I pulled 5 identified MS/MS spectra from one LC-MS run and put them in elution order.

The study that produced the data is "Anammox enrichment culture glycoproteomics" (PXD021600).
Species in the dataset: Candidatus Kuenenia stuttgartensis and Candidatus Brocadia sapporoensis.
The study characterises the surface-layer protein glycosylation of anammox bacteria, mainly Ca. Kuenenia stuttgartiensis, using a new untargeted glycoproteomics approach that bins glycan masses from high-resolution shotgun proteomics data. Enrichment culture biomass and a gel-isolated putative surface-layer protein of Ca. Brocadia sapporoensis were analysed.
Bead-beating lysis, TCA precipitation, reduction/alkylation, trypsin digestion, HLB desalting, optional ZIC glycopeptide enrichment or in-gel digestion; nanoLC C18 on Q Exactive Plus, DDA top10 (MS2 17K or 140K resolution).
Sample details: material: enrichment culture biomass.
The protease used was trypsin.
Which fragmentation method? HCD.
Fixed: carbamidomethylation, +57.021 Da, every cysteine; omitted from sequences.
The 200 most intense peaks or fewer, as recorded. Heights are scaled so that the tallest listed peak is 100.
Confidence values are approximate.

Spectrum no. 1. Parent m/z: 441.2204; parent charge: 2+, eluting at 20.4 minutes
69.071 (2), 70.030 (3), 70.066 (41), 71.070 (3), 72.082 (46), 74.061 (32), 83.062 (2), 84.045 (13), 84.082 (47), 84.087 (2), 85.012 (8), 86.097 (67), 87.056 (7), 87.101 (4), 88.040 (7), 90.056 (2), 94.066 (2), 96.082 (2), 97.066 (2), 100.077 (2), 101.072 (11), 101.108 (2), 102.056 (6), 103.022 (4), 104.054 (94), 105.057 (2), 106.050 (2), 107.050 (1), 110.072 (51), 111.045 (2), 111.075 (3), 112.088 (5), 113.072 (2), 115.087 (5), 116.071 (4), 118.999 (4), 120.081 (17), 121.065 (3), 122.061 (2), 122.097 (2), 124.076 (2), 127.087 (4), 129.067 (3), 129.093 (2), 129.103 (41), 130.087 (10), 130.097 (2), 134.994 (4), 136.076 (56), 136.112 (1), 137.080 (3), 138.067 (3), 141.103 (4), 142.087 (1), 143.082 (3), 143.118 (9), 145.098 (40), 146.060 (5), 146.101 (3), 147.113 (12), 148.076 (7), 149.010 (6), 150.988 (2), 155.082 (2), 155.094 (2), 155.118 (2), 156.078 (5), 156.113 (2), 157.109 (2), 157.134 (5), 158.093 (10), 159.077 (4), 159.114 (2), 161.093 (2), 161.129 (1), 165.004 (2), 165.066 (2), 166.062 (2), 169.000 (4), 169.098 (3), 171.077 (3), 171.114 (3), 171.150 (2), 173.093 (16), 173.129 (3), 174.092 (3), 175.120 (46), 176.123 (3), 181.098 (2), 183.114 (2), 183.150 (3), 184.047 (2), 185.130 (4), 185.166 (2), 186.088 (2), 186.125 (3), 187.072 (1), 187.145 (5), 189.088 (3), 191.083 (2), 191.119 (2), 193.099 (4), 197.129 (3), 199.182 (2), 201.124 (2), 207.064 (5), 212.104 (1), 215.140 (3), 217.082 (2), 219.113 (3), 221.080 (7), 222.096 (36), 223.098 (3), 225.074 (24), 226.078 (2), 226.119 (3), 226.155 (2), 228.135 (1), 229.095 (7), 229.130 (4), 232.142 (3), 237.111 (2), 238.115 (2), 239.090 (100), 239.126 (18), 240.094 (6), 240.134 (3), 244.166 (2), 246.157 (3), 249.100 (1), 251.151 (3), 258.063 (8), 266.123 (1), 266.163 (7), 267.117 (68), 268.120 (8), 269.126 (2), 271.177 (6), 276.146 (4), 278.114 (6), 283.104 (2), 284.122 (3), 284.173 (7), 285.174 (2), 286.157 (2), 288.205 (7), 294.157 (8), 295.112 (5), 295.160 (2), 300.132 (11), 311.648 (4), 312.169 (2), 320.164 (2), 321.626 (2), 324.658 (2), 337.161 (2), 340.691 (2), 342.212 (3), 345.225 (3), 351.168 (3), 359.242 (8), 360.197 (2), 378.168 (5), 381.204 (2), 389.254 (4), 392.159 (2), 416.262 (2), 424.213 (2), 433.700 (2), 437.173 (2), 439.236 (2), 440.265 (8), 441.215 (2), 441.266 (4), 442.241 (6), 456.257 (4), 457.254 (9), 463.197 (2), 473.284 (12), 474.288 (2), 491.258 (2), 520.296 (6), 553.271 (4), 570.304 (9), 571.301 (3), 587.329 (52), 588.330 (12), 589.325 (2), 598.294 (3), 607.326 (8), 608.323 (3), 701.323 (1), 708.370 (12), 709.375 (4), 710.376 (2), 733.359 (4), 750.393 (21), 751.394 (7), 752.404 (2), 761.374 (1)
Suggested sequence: MYNNALR (prob. 0.99)
Modified residues: none
Theoretical neutral mass: 880.4225 Da
Order taken from the database: none
Ion assignments:
| m/z | ion |
|---|---|
| 86.10 | imm. L/I |
| 87.06 | imm. N |
| 87.10 | imm. L/I iso1 |
| 104.05 | imm. M |
| 105.06 | imm. M iso1 |
| 112.09 | imm. R-NH3 |
| 136.08 | imm. Y |
| 137.08 | imm. Y iso1 |
| 157.11 | y1-H2O+ |
| 158.09 | y1-NH3+ |
| 175.12 | y1+ |
| 176.12 | y1+ iso1 |
| 267.12 | a2+ |
| 268.12 | a2+ iso1 |
| 269.13 | a2+ iso2 |
| 271.18 | y2-NH3+ |
| 288.21 | y2+ |
| 295.11 | b2+ |
| 300.13 | int NNA |
| 342.21 | y3-NH3+ |
| 359.24 | y3+ |
| 392.16 | int YNN |
| 456.26 | y4-NH3+ |
| 463.20 | int YNNA |
| 473.28 | y4+ |
| 474.29 | y4+ iso1 |
| 570.30 | y5-NH3+ |
| 587.33 | y5+ |
| 588.33 | y5+ iso1 |
| 733.36 | y6-NH3+ |
| 750.39 | y6+ |
| 751.39 | y6+ iso1 |
| 752.40 | y6+ iso2 |

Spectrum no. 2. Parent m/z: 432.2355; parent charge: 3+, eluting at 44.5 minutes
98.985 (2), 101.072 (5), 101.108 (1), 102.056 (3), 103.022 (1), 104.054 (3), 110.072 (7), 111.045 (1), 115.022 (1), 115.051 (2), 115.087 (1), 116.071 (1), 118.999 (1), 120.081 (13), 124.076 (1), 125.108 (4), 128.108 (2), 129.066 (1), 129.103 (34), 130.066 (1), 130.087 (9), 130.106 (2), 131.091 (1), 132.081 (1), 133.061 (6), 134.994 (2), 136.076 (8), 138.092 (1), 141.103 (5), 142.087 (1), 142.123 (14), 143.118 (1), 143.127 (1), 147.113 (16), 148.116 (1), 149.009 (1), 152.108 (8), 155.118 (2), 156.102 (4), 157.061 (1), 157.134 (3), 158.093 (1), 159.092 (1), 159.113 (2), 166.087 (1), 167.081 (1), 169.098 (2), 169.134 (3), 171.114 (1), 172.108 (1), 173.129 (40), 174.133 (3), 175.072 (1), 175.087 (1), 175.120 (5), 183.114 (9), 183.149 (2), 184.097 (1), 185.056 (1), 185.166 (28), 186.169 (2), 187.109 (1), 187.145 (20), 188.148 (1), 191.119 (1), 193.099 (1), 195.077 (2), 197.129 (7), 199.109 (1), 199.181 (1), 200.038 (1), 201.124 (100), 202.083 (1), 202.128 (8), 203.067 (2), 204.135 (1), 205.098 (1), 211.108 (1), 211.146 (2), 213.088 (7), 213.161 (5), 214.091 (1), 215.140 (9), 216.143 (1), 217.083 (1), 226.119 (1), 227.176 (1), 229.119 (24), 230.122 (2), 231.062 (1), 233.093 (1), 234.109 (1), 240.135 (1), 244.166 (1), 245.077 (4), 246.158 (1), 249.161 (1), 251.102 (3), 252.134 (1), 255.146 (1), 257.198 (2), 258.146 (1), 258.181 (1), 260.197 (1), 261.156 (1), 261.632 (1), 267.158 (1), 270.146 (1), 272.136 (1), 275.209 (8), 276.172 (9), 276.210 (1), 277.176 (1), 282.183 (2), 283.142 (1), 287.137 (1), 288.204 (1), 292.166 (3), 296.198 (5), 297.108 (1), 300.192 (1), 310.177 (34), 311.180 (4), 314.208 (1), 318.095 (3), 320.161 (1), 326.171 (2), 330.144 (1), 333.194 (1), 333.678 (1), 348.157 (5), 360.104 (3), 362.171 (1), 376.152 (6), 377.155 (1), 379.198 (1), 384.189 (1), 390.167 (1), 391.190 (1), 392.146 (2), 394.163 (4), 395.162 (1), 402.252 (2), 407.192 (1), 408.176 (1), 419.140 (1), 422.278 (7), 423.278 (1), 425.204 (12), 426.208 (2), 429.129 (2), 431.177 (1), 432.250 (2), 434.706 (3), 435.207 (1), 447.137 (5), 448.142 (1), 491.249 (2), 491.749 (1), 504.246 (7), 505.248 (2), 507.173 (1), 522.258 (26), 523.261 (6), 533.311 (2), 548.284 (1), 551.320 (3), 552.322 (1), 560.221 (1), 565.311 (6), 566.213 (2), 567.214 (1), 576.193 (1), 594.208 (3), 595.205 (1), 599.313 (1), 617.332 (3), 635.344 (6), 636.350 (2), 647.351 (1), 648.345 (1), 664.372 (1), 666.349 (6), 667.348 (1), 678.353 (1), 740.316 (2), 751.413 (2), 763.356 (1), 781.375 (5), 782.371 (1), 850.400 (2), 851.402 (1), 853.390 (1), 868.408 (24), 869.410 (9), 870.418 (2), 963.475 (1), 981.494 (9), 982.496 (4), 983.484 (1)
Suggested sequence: LTVISDDEFKK (prob. 0.99)
Modified residues: none
Theoretical neutral mass: 1293.6816 Da
Protein's organism: Kuenenia stuttgartiensis
Order taken from the database: L1-T2
Ion assignments:
| m/z | ion |
|---|---|
| 101.11 | imm. K |
| 102.06 | imm. E |
| 120.08 | imm. F |
| 129.10 | y1-H2O+ |
| 130.09 | y1-NH3+ |
| 130.11 | y1-H2O+ iso1 |
| 131.09 | y1-NH3+ iso1 |
| 147.11 | y1+ |
| 148.12 | y1+ iso1 |
| 187.15 | a2+ |
| 188.15 | a2+ iso1 |
| 197.13 | b2-H2O+ |
| 215.14 | b2+ |
| 216.14 | b2+ iso1 |
| 257.20 | y2-H2O+ |
| 258.18 | y2-NH3+ |
| 267.16 | y4-H2O++ |
| 275.21 | y2+ |
| 276.21 | y2+ iso1 |
| 282.18 | int VIS-H2O |
| 296.20 | b3-H2O+ |
| 300.19 | int VIS |
| 314.21 | b3+ |
| 318.10 | int SDD |
| 333.68 | y5++ |
| 360.10 | int DDE |
| 391.19 | y6++ |
| 392.15 | int DEF |
| 422.28 | y3+ |
| 423.28 | y3+ iso1 |
| 431.18 | int ISDD |
| 434.71 | y7++ |
| 435.21 | y7++ iso1 |
| 447.14 | int SDDE |
| 448.14 | int SDDE iso1 |
| 491.25 | y8++ |
| 491.75 | y8++ iso1 |
| 507.17 | int DDEF |
| 533.31 | y4-H2O+ |
| 551.32 | y4+ |
| 552.32 | y4+ iso1 |
| 666.35 | y5+ |
| 667.35 | y5+ iso1 |
| 781.38 | y6+ |
| 782.37 | y6+ iso1 |
| 850.40 | y7-H2O+ |
| 851.40 | y7-H2O+ iso1 |
| 868.41 | y7+ |
| 869.41 | y7+ iso1 |
| 870.42 | y7+ iso2 |
| 963.48 | y8-H2O+ |
| 981.49 | y8+ |
| 982.50 | y8+ iso1 |

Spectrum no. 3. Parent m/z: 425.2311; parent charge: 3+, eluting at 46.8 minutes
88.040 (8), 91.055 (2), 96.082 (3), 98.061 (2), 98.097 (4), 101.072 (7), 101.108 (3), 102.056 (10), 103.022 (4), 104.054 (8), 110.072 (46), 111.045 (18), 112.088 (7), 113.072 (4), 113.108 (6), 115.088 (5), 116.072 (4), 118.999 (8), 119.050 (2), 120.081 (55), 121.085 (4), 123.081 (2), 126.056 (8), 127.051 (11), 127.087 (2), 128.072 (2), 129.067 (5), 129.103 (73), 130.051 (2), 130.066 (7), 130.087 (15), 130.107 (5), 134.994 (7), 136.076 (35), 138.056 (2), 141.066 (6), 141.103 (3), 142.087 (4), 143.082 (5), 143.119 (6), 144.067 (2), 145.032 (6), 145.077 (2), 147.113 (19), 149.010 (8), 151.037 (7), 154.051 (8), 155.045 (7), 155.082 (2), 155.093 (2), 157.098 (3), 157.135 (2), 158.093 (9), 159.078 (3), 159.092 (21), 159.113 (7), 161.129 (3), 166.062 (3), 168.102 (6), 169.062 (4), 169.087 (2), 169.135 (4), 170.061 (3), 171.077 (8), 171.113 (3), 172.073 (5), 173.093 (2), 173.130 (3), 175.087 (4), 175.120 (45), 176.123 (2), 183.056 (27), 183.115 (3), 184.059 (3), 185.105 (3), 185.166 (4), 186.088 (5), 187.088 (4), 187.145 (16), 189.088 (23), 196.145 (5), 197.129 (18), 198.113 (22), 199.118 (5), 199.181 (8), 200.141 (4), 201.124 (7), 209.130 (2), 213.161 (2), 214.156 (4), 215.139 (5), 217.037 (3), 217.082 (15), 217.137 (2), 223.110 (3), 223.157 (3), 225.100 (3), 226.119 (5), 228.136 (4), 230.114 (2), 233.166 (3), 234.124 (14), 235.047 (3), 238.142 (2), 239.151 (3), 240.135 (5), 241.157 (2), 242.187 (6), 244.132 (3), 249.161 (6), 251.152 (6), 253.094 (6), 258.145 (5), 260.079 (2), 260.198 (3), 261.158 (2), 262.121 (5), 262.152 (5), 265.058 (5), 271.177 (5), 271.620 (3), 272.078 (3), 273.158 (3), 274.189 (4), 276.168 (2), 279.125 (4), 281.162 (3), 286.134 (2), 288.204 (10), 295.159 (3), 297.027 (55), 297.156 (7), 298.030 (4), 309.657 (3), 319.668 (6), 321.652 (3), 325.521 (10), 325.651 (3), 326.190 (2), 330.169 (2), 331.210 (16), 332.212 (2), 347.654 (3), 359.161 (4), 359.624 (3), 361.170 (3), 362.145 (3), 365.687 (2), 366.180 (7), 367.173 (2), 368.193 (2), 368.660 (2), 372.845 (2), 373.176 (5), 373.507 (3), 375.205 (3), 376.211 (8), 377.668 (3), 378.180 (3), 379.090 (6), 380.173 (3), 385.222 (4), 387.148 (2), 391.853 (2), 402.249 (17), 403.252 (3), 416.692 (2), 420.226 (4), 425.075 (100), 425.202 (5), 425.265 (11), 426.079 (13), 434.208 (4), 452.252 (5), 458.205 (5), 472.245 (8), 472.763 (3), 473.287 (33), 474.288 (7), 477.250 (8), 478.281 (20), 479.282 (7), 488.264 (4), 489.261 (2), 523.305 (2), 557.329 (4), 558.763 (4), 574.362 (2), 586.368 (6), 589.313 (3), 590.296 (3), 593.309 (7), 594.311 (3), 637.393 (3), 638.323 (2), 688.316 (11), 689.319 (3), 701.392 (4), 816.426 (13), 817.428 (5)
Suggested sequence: SELKDDIANLR (prob. 0.99)
Modified residues: none
Theoretical neutral mass: 1272.6674 Da
Order taken from the database: S1-E2
Ion assignments:
| m/z | ion |
|---|---|
| 88.04 | imm. D |
| 101.11 | imm. K |
| 102.06 | imm. E |
| 112.09 | imm. R-NH3 |
| 158.09 | y1-NH3+ |
| 175.12 | y1+ |
| 176.12 | y1+ iso1 |
| 189.09 | a2+ |
| 217.08 | b2+ |
| 271.18 | y2-NH3+ |
| 288.20 | y2+ |
| 330.17 | b3+ |
| 385.22 | y3-NH3+ |
| 402.25 | y3+ |
| 403.25 | y3+ iso1 |
| 472.76 | y8++ |
| 473.29 | y4+ |
| 474.29 | y4+ iso1 |
| 586.37 | y5+ |
| 688.32 | b6+ |
| 689.32 | b6+ iso1 |
| 701.39 | y6+ |
| 816.43 | y7+ |
| 817.43 | y7+ iso1 |

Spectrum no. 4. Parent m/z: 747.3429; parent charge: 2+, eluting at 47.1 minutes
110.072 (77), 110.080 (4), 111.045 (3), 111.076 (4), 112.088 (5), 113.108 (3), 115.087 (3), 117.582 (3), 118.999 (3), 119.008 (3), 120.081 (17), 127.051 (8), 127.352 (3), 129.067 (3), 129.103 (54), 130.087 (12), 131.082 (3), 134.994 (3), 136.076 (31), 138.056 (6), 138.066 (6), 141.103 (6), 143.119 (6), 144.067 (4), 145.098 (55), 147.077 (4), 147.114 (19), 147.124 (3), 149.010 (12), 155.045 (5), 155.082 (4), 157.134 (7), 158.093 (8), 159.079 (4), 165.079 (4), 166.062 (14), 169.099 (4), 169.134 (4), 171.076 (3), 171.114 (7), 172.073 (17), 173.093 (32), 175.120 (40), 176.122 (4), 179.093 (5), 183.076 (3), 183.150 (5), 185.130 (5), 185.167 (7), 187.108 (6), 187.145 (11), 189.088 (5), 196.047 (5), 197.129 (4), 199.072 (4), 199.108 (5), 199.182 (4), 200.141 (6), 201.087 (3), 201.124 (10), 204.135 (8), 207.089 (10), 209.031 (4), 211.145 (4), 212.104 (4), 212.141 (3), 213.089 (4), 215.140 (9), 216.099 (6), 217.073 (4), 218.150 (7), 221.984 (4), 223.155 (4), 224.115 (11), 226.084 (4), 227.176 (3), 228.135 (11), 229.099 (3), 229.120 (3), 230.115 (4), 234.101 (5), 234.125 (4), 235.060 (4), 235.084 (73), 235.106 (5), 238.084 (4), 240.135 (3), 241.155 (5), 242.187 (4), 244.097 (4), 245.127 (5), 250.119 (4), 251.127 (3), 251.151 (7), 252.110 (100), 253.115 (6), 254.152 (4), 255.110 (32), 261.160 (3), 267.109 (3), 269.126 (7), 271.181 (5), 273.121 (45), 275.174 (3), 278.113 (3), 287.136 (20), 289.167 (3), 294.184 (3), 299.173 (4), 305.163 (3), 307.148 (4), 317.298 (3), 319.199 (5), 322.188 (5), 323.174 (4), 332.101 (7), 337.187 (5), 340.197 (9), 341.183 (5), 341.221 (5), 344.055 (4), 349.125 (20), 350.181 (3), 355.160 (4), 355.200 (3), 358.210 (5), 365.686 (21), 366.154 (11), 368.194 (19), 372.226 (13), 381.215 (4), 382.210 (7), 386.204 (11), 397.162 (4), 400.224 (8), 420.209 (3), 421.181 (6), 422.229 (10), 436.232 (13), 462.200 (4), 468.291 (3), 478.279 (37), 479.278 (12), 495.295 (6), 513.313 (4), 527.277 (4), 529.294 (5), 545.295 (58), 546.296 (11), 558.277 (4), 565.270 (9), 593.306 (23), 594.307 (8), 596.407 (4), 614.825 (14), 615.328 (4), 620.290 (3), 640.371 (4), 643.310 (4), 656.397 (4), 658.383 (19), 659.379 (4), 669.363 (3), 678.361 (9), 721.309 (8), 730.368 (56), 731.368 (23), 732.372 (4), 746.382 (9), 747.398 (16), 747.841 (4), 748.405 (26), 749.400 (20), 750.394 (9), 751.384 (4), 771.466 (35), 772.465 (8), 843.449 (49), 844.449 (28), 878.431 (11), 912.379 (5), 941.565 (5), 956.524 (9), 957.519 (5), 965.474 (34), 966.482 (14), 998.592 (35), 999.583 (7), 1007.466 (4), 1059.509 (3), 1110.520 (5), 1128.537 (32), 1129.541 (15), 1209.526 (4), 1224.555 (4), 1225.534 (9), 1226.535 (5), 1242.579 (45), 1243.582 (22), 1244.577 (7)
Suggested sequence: NHNYSEAIENFR (prob. 0.99)
Modified residues: none
Theoretical neutral mass: 1492.6695 Da
Order taken from the database: N1-H2, S5-A7
Ion assignments:
| m/z | ion |
|---|---|
| 110.07 | imm. H |
| 111.08 | imm. H iso1 |
| 112.09 | imm. R-NH3 |
| 120.08 | imm. F |
| 136.08 | imm. Y |
| 158.09 | y1-NH3+ |
| 175.12 | y1+ |
| 176.12 | y1+ iso1 |
| 224.12 | a2+ |
| 234.10 | b2-H2O+ |
| 235.08 | b2-NH3+ |
| 252.11 | b2+ |
| 253.12 | b2+ iso1 |
| 305.16 | y2-NH3+ |
| 322.19 | y2+ |
| 349.13 | b3-NH3+ |
| 366.15 | b3+ |
| 436.23 | y3+ |
| 565.27 | y4+ |
| 678.36 | y5+ |
| 965.47 | y8+ |
| 966.48 | y8+ iso1 |
| 1110.52 | y9-H2O+ |
| 1128.54 | y9+ |
| 1129.54 | y9+ iso1 |
| 1242.58 | y10+ |
| 1243.58 | y10+ iso1 |
| 1244.58 | y10+ iso2 |

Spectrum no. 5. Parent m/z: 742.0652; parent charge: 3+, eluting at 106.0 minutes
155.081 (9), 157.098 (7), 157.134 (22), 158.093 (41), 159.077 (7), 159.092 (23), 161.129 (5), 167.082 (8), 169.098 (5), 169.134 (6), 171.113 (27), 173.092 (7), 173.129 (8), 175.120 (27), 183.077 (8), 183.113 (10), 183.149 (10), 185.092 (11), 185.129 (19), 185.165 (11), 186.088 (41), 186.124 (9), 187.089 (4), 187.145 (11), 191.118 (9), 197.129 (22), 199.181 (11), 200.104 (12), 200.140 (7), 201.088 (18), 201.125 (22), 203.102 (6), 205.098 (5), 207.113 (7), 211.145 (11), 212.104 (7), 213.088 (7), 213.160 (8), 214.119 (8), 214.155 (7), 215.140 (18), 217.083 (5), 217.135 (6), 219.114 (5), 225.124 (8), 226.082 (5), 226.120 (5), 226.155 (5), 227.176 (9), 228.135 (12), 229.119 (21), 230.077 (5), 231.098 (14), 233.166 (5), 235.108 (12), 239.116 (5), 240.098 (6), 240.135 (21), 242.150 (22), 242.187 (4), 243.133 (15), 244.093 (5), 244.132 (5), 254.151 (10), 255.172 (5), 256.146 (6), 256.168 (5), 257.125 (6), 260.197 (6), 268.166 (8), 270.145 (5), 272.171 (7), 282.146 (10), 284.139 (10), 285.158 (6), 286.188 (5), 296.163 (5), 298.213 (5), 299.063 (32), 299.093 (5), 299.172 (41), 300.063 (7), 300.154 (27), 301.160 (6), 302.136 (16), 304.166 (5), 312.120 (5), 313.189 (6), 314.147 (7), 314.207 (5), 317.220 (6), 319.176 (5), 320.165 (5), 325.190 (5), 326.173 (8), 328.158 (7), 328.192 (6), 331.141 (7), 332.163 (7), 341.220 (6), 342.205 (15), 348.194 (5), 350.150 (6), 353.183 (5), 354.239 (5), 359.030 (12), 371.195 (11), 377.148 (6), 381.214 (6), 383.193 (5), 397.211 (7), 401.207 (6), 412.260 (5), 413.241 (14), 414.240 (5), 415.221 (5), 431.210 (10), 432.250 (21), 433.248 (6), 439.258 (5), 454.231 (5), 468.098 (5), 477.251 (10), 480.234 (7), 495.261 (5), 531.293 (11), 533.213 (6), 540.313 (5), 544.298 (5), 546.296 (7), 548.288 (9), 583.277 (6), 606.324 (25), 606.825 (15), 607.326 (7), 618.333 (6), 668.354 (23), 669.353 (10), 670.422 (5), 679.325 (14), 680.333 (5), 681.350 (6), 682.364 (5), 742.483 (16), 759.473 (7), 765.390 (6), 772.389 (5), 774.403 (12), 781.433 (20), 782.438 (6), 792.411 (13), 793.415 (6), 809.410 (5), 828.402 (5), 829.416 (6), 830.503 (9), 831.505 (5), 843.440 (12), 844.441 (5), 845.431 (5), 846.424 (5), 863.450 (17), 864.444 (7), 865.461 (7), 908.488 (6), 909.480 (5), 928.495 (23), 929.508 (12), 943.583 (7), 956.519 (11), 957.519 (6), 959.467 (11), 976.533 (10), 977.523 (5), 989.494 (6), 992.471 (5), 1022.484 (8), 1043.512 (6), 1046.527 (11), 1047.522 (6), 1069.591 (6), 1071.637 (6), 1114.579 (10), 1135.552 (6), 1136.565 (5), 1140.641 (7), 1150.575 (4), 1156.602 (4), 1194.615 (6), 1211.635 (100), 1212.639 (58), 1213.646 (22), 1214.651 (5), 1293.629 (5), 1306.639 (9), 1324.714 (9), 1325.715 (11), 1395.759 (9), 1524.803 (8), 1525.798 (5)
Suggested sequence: YAIGVSSGTDALLLALMACGIK (prob. 0.90)
Modified residues: only the fixed ones
Theoretical neutral mass: 2223.1643 Da
Protein's organism: Kuenenia stuttgartiensis
Order taken from the database: Y1-A2, G4-A11, I21-K22
Ion assignments:
| m/z | ion |
|---|---|
| 207.11 | a2+ |
| 235.11 | b2+ |
| 242.19 | y2-H2O+ |
| 260.20 | y2+ |
| 317.22 | y3+ |
| 348.19 | b3+ |
| 477.25 | y4+ |
| 548.29 | y5+ |
| 679.33 | y6+ |
| 680.33 | y6+ iso1 |
| 792.41 | y7+ |
| 793.42 | y7+ iso1 |
| 863.45 | y8+ |
| 976.53 | y9+ |
| 1022.48 | b11+ |
Likely interfering peptide: NALTEAVEALPWFIHQVER/3 at m/z 741.72, with y1+ 175.12, b2+ 186.09, b3+ 299.17, y4+ 531.29, y6+ 781.43, y8+ 1114.58, y9+ 1211.64, y10+ 1324.71, y11+ 1395.76, y12+ 1524.80